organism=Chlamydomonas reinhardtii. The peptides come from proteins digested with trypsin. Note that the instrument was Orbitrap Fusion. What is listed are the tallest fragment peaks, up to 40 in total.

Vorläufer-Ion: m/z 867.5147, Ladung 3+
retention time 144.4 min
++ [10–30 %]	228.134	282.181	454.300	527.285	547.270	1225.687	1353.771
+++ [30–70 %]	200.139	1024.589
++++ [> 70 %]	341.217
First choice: NLLLVPLATVNVKPNLQIIADDVK
Confidence: 90%
PTMs: none; Chemical formula: C119H206N30O34; Bonds covered: 7 of 23; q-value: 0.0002; Protein match: Uncharacterized protein (CHLRE_12g513950v5, A8JHB2); Protein positions: 388-411; Neutral mass: 2599.522 Da; Stretches of unproven order: N1-L2, P6-V12, P14-I19, A20-K24
Matched peaks:
a2 200.14
b2 228.13
int. PLA 282.18
b3 341.22
b4 454.30
y5 547.27
y19^2 1024.59
y11 1225.69
y12 1353.77